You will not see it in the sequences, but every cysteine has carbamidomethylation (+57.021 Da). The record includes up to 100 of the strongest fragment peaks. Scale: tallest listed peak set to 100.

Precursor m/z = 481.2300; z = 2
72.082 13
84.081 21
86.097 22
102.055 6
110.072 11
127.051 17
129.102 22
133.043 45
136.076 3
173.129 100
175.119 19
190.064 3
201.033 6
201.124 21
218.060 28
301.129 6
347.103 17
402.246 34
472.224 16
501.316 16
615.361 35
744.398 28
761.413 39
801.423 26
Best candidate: CGENVNIR
Posterior probability: 99%
PTMs: only the fixed ones
Formula: C37H64N14O14S
Calculated monoisotopic mass: 960.4447 Da
Precursor error: +0.8 ppm
Matched intensity: 56%
Protein: Elongation factor Ts (tsf, Q88MH9)
Protein's organism: Pseudomonas putida
Annotated peaks:
72.082 immonium V
86.097 immonium L/I
102.055 immonium E
133.043 a(1)+
175.119 y(1)+
190.064 a(2)+
218.060 b(2)+
347.103 b(3)+
402.246 y(3)+
472.224 prec-H2O++
501.316 y(4)+
615.361 y(5)+
744.398 y(6)+
801.423 y(7)+

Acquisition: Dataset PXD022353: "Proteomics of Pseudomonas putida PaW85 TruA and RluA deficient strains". Taxonomy: Pseudomonas putida KT2440. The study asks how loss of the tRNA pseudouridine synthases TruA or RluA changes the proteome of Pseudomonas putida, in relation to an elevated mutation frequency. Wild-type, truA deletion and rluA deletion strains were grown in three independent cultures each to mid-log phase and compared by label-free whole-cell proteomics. The sample: strain: PaW85 (KT2440 isogenic); material: whole cells; genotype: wild type; medium: M9 glucose + casamino acids; time: mid-log phase. The peptides come from proteins digested with trypsin. The spectra were recorded on LTQ Orbitrap XL.